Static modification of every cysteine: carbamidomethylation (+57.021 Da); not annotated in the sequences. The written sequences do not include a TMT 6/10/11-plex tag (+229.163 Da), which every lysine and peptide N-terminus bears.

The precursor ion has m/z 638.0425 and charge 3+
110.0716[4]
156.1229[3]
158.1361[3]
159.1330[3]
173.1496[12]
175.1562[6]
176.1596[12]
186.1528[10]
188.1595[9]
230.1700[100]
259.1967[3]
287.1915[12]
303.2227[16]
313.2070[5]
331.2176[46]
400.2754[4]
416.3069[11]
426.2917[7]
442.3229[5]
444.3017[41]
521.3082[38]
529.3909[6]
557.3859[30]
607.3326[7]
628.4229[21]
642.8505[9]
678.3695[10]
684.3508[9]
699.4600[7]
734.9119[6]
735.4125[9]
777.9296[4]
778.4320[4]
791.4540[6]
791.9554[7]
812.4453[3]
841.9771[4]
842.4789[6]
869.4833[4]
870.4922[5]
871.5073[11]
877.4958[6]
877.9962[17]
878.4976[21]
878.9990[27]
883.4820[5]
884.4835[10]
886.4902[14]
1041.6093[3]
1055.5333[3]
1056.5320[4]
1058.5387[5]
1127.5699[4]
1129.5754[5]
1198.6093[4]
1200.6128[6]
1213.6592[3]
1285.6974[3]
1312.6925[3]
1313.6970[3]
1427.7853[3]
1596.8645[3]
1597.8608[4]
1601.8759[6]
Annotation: y3 +LRR (444.3017); y5 +LA (628.4229); y6 +A (699.4600); b1 +T (331.2176); b8 (1213.6592); b8²⁺ (607.3326); b9²⁺ +A (642.8505); b11²⁺ +LA (734.9119); b12²⁺ +L (791.4540); y2-H2O (313.2070); y3-H2O (426.2917); a1 (303.2227); whole tag (230.1700); b11²⁺ isotope (735.4125); b12²⁺ isotope (791.9554)
Likeliest peptide: TELQRMQPALALRR [0.80]
Measured neutral mass: 1911.106 Da

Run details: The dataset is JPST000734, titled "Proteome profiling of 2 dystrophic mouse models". The sample under study is from Mus musculus. Sample details: strain: C57BL/6 background; material: tibialis anterior muscle; health: mixed: healthy and Duchenne muscular dystrophy models; time: 80 weeks of age; multiplexed genotypes: wild type, mdx, mdx52 (3 mice each); fraction: IEF fraction 47. The peptides result from digestion with trypsin. Instrument and fragmentation method: Q Exactive, HCD.